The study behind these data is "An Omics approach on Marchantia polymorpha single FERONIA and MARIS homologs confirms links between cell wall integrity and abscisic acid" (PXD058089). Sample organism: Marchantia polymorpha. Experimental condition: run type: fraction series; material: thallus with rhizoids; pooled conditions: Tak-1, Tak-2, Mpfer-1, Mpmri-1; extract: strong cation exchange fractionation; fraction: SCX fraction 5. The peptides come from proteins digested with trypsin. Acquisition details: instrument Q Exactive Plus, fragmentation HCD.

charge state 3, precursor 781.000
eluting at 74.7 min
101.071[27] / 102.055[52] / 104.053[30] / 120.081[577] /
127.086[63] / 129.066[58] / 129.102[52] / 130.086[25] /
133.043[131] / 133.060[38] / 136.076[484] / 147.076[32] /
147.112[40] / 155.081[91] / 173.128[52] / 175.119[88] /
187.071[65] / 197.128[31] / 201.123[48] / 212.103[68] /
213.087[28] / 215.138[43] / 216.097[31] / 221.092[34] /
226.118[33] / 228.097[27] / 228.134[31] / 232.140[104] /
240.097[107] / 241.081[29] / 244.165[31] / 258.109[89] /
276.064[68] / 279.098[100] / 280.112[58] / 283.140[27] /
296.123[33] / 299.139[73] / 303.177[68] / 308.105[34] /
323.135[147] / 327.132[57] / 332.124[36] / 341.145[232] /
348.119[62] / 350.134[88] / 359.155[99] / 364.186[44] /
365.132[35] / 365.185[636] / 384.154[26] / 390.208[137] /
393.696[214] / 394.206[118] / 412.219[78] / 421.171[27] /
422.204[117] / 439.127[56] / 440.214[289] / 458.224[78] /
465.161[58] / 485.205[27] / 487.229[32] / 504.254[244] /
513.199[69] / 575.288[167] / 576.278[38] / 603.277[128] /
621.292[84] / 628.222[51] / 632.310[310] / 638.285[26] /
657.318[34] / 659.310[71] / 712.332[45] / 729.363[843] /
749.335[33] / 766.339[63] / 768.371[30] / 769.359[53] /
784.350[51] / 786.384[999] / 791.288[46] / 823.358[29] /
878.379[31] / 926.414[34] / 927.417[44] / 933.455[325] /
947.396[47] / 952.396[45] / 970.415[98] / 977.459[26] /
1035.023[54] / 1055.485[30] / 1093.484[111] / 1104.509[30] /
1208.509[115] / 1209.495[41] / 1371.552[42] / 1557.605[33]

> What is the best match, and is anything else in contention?
1. EQTVYYGEYDC[Carbamidomethyl]FGPGANSAGR | 99%

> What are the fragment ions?
imm Q at 101.071, a1 at 102.055, imm F at 120.081, internal GP-CO at 127.086, internal GA at 129.066, imm C(cam) at 133.043, imm Y at 136.076, internal GP at 155.081, internal TV-CO at 173.128, y1 at 175.119, internal GE at 187.071, internal TV at 201.123, internal GPG at 212.103, internal SAG at 216.097, internal YG at 221.092, internal PGA at 226.118, y2 at 232.140, b2-H2O at 240.097, b2-NH3 at 241.081, b2 at 258.109, internal DC[Carbamidomethyl] at 276.064, internal YD at 279.098, internal C[Carbamidomethyl]F-CO at 280.112, internal GPGA at 283.140, internal YY-CO at 299.139, y3 at 303.177, internal C[Carbamidomethyl]F at 308.105, internal YY at 327.132, internal YGE-H2O at 332.124, b3-H2O at 341.145, internal YGE at 350.134, b3 at 359.155, internal TVY at 364.186, y8 2+ at 365.185, internal YYG at 384.154, y4 at 390.208, y9 2+ at 393.696, internal YDC[Carbamidomethyl] at 439.127, b4-H2O at 440.214, b4 at 458.224, internal GEYD at 465.161, y5-NH3 at 487.229, y5 at 504.254, internal YYGE at 513.199, y6 at 575.288, b5-H2O at 603.277, b5 at 621.292, y7 at 632.310, y8-NH3 at 712.332, y8 at 729.363, b6-H2O at 766.339, y9-H2O at 768.371, y9-NH3 at 769.359, b6 at 784.350, y9 at 786.384, b7-H2O at 823.358, y10 at 933.455, b8-H2O at 952.396, b8 at 970.415, y11 at 1093.484, y12 at 1208.509

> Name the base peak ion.
The signal at m/z 786.384 corresponds to y9, namely the last 9 residues (GPGANSAGR), charge 1+.

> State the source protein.
pectinesterase (AXG93_2587s1480, A0A176WSB1), residues 336 to 356.

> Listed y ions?
y1, y2, y3, y4, y5, y6, y7, y8, y9, y10, y11 and y12.

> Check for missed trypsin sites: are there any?
Zero missed sites.